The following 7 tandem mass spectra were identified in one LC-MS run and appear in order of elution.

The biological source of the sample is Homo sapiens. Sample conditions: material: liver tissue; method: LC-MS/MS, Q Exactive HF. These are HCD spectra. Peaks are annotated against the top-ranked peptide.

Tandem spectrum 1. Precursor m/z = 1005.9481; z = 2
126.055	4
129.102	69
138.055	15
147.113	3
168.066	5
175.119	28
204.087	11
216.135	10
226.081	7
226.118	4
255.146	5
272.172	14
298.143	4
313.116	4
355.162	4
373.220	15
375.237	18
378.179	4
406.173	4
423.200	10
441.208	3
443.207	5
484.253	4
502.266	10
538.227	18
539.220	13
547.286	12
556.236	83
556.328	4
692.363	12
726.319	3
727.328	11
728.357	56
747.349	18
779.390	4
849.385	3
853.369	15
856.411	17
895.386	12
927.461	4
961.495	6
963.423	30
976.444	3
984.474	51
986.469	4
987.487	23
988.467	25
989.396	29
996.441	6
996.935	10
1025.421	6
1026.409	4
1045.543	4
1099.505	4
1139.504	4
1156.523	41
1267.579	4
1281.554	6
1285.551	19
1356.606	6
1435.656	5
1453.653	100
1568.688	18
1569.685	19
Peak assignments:
175.119: y1 +R
272.172: y2 +P
373.220: y3 +T
502.266: y4 +E
728.357: y6 +PE
856.411: y7 +Q
927.461: y8 +A
984.474: y9 +G
1099.505: y10 +D
1156.523: y11 +G
1285.551: y12 +E
1356.606: y13 +A
1453.653: y14 +P
727.328: y14 2+
1568.688: y15 +D
255.146: y2-NH3
484.253: y4-H2O
1139.504: y11-NH3
1435.656: y14-H2O
895.386: b9-NH3
216.135: internal SK
226.118: internal QP
298.143: internal PAE
355.162: internal QPE
1569.685: y15 isotope
Proposed peptide: [+42.0106]-QGSKDPAEGDGAQPEETPR [fairly high, 90%]

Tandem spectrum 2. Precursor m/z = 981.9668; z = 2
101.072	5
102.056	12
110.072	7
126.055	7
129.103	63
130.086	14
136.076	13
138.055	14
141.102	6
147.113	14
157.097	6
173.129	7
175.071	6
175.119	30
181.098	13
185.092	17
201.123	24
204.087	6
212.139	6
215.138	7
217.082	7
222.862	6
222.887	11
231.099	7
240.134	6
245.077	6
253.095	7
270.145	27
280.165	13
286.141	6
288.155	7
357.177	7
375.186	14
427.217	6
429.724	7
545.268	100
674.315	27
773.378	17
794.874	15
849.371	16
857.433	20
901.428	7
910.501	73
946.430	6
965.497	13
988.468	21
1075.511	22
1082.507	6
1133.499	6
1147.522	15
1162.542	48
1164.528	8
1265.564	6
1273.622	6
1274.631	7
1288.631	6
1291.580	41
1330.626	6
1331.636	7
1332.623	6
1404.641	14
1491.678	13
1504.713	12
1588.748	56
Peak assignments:
175.119: y1 +R
545.268: y5
674.315: y6 +E
773.378: y7 +V
901.428: y8 +Q
988.468: y9 +S
1075.511: y10 +S
1162.542: y11 +S
1291.580: y12 +E
1404.641: y13 +L
1491.678: y14 +S
1588.748: y15 +P
794.874: y15 2+
175.071: b2 +SS
288.155: b3 +L
375.186: b4 +S
270.145: b3-H2O
357.177: b4-H2O
157.097: internal SP-CO
173.129: internal SL-CO
185.092: internal SP
201.123: internal SL
217.082: internal ES
427.217: internal PSLE
101.072: imm. Q
102.056: imm. E
Proposed peptide: SSLSPSLESSSQVEPGTDR [high, 99%]

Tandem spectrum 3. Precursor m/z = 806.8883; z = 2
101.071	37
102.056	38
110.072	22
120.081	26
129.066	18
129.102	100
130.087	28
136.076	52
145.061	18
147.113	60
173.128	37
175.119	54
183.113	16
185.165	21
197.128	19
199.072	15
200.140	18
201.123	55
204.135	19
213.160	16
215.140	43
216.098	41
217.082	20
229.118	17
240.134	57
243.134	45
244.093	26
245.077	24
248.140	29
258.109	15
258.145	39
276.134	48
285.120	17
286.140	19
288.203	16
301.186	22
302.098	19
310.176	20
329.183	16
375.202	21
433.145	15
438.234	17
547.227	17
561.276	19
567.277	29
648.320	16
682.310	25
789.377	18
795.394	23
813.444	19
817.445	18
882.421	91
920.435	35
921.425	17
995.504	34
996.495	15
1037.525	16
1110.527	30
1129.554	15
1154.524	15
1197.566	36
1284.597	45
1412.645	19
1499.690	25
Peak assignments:
147.113: y1 +K
310.176: y2 +Y
438.234: y3 +Q
567.277: y4 +E
682.310: y5 +D
795.394: y6 +L
882.421: y7 +S
995.504: y8 +I
1110.527: y9 +D
1197.566: y10 +S
1284.597: y11 +S
1412.645: y13 +GA
1499.690: y14 +S
201.123: b2 +IS
258.145: b3 +G
329.183: b4 +A
129.102: y1-H2O
130.087: y1-NH3
183.113: b2-H2O
240.134: b3-H2O
173.128: a2
301.186: a4
129.066: internal GA
145.061: internal SG
216.098: internal SGA
217.082: internal DE-CO
229.118: internal DI
245.077: internal DE
258.109: internal EQ
101.071: imm. Q
102.056: imm. E
136.076: imm. Y
Proposed peptide: ISGASSDISLDEQYK [high, 99%]

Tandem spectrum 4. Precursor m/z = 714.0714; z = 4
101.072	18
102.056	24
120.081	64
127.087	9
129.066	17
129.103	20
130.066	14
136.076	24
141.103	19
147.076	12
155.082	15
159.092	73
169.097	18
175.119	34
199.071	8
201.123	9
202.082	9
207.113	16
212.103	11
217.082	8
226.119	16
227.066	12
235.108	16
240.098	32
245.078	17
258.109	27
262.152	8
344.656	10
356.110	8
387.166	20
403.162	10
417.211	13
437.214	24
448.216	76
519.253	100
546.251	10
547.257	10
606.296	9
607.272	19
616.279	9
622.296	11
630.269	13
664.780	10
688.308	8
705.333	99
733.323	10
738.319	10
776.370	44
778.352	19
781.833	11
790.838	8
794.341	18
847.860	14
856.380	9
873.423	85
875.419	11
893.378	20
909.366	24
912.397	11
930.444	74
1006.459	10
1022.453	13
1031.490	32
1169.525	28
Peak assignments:
175.119: y1 +R
448.216: y4 +GSE
519.253: y5 +A
705.333: y6 +W
776.370: y7 +A
873.423: y8 +P
437.214: y8 2+
930.444: y9 +G
1031.490: y10 +T
245.078: b2 +ED
630.269: b11 2+
790.838: b14 2+ +SFS
847.860: b15 2+ +N
688.308: y6-NH3
344.656: y6-NH3 2+
227.066: b2-H2O
356.110: b3-H2O
664.780: b12-H2O 2+
738.319: b13-H2O 2+
781.833: b14-H2O 2+
102.056: a1
217.082: a2
127.087: internal GP-CO
129.066: internal AG
141.103: internal PA-CO
155.082: internal GP
169.097: internal PA
201.123: internal IS
202.082: internal SN
207.113: internal SF-CO
226.119: internal GPA
235.108: internal SF
101.072: imm. Q
120.081: imm. F
159.092: imm. W
Proposed peptide: EDEDNKKDDGISFSNQTGPAWAGSER [fairly high, 90%]

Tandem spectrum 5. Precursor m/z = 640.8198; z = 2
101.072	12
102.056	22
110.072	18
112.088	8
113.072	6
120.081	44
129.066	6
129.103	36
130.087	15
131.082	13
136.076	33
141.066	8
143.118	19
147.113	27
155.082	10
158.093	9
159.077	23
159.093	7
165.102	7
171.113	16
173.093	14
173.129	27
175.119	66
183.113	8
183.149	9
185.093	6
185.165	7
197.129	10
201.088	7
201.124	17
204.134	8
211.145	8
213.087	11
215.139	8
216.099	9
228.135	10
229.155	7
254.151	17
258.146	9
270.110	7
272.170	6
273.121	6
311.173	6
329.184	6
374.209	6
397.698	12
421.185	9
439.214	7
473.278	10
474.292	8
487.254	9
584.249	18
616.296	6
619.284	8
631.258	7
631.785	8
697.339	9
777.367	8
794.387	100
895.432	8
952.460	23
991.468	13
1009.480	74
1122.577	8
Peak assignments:
175.119: y1 +R
421.185: y3 +MD
584.249: y4 +Y
697.339: y5 +L
794.387: y6 +P
397.698: y6 2+
895.432: y7 +T
952.460: y8 +G
1009.480: y9 +G
1122.577: y10 +L
159.077: b2 +AS
329.184: b4 +LG
487.254: b6 +GT
158.093: y1-NH3
273.121: y2-NH3
777.367: y6-NH3
439.214: y7-H2O 2+
991.468: y9-H2O
141.066: b2-H2O
254.151: b3-H2O
311.173: b4-H2O
131.082: a2
143.118: internal LG-CO
171.113: internal LG
173.129: internal SL-CO
183.113: internal SL-H2O
183.149: internal PL-CO
201.124: internal SL
211.145: internal PL
216.099: internal GGT
228.135: internal LGG
258.146: internal SLG
374.209: internal PLY
112.088: imm. R-NH3
136.076: imm. Y
Proposed peptide: ASLGGTPLYMDR [high, 99%]

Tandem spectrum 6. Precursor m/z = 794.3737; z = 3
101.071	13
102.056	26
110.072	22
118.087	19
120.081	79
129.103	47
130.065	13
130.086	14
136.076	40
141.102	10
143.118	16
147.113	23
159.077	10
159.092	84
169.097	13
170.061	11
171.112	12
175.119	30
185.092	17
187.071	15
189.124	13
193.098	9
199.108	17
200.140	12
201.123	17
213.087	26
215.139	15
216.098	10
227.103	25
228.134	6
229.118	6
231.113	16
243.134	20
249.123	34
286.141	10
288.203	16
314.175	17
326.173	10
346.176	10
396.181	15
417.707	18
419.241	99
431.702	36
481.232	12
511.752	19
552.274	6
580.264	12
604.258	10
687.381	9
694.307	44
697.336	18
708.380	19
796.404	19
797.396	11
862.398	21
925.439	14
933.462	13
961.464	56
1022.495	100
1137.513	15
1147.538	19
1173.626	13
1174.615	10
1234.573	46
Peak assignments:
175.119: y1 +R
419.241: y3 +PF
697.336: y5 +YD
796.404: y6 +V
925.439: y7 +E
1022.495: y8 +P
511.752: y8 2+
1137.513: y9 +D
1234.573: y10 +P
580.264: b5
694.307: b6 +N
396.181: b7 2+ +P
862.398: b8 +A
431.702: b8 2+
961.464: b9 +V
481.232: b9 2+
1147.538: b10 +W
141.102: internal PA-CO
143.118: internal AV-CO
159.077: internal GT
169.097: internal PA
171.112: internal AV
185.092: internal PD-CO
199.108: internal PE-CO
201.123: internal EV-CO
213.087: internal PD
227.103: internal PE
229.118: internal EV
326.173: internal PEV
604.258: internal PEVYD
102.056: imm. E
110.072: imm. H
120.081: imm. F
136.076: imm. Y
159.092: imm. W
Proposed peptide: FGTHHNPAVWPDPEVYDPFR [high, 99%]

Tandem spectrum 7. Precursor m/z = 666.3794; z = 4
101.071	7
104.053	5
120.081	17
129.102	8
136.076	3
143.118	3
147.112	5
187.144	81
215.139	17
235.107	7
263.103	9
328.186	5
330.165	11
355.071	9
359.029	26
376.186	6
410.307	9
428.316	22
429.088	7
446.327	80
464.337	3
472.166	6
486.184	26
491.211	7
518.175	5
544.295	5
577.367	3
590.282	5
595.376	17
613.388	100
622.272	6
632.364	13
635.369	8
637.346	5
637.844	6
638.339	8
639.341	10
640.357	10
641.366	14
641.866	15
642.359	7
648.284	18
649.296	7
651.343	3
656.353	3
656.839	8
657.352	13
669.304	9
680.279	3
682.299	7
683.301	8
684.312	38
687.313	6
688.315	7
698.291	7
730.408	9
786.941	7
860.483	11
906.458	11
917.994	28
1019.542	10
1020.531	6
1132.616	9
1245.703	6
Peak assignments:
147.112: y1 +K
906.458: y8
1019.542: y9 +L
1132.616: y10 +L
1245.703: y11 +L
730.408: y13 2+ +DV
786.941: y14 2+ +I
860.483: y15 2+ +F
917.994: y16 2+ +D
129.102: y1-H2O
120.081: imm. F
Proposed peptide: AKAKSKTLDFIDVLLLSKDEDGKK [fairly high, 90%]